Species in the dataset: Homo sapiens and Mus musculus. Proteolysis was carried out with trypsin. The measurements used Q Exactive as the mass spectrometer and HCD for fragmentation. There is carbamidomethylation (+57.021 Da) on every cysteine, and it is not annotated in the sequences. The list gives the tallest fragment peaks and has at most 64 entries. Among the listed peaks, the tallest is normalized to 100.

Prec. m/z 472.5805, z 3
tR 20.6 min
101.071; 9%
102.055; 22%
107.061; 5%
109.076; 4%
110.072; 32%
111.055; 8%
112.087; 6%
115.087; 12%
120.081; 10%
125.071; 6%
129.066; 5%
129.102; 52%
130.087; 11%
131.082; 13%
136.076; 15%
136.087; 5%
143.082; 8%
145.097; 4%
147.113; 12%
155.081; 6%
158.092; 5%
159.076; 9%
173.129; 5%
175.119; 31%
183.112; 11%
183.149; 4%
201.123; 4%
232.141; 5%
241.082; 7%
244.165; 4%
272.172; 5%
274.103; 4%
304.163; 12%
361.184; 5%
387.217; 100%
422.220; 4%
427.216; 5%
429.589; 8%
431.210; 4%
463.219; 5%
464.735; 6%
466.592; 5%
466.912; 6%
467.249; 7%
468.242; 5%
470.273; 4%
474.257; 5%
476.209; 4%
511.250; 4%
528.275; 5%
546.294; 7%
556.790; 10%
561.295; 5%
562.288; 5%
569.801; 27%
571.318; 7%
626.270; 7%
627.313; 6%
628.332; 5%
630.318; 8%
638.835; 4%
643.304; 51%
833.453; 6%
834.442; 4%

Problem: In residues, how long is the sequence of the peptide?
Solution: Number of residues: 11.

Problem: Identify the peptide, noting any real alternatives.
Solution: RLEEDARLEER
ID confidence: 99%

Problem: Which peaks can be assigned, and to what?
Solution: 175.12 y(1)+, 304.16 y(2)+, 546.29 y(4)+, 387.22 y(6)++, 630.32 y(10)++, 528.28 b(4)+, 643.30 b(5)+, 556.79 b(9)++, 158.09 y(1)-NH3+, 511.25 b(4)-NH3+, 626.27 b(5)-NH3+, 427.22 b(7)-NH3++, 466.91 precursor-NH3+++, 470.27 internal ARLE, 102.06 imm(E), 112.09 imm(R-NH3), 467.25 precursor-NH3+++ M+1

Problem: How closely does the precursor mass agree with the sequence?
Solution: m/z calculated: 472.5794. Resulting error: +2.3 ppm.

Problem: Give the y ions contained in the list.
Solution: y1, y2, y4, y6 and y10.

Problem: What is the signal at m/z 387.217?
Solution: It is y(6)++ at m/z 387.217: the last 6 residues (ARLEER), charge 2+.